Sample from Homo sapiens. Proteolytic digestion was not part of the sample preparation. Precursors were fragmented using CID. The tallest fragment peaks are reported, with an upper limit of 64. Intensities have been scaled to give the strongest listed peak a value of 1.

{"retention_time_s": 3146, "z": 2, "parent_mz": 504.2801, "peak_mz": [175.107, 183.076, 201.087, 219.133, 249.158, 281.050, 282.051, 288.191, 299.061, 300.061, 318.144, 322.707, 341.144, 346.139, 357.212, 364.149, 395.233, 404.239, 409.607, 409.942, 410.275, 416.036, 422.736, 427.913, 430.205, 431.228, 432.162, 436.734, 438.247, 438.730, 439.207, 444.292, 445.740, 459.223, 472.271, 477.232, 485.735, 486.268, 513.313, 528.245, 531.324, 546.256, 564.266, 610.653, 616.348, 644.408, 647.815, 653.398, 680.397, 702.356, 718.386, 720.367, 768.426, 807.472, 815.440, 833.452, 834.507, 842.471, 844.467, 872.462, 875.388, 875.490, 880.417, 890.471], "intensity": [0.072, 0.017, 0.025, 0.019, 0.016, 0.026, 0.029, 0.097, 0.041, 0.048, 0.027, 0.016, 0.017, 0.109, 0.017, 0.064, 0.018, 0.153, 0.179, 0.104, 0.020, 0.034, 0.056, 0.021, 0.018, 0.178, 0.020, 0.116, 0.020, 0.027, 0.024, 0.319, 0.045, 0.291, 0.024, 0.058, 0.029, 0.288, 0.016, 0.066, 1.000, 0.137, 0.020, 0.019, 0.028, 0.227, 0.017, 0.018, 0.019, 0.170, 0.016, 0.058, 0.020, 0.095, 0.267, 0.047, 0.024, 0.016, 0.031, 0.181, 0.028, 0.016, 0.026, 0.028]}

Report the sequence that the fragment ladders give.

The precursor's neutral mass is 1006.546 Da, given m/z 504.2801 and charge 2+.

y ladder as read from the C-terminus, with water plus a proton (19.018) as the base:
y? 175.107: +156.089 = a gap, perhaps R, or G + V
y? 288.191: +113.084 = L/I
y? 444.292: +156.101 = R
y? 531.324: +87.032 = S
y? 644.408: +113.084 = L/I
y? 807.472: +163.064 = Y
From the last y ion to the intact peptide (MH+): 200.08 = a gap, perhaps A + E, or C + P

b series read N-terminus first; origin at a proton (1.007):
b2 201.087: +200.080 = a gap, perhaps A + E, or C + P
b3 364.149: +163.062 = Y
b4 477.232: +113.083 = L/I
b5 564.266: +87.034 = S
b6 720.367: +156.101 = R
b7 833.452: +113.085 = L/I
b8 890.471: +57.019 = G
Remaining mass between the last b ion and MH+ - H2O: 99.07 = V

Reading, N- to C-terminus: [gap 200.080]YLSRLGV (unresolved stretches are given as masses). L stands for leucine or isoleucine, which have the same mass.

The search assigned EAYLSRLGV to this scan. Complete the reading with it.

200.080 = EA (calculated 200.080)
Calculated mass 1006.545 Da; observed 1006.546 Da.

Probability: 99%
Fragment annotation: 175.107 y2; 183.076 b2-H2O; 201.087 b2; 288.191 y3; 322.707 y6 2+; 346.139 b3-H2O; 364.149 b3; 395.233 y7-H2O 2+; 404.239 y7 2+; 436.734 b8-H2O 2+; 444.292 y4; 445.740 b8 2+; 459.223 b4-H2O; 477.232 b4; 513.313 y5-H2O; 531.324 y5; 546.256 b5-H2O; 564.266 b5; 644.408 y6; 702.356 b6-H2O; 720.367 b6; 807.472 y7; 815.440 b7-H2O; 833.452 b7; 872.462 b8-H2O; 890.471 b8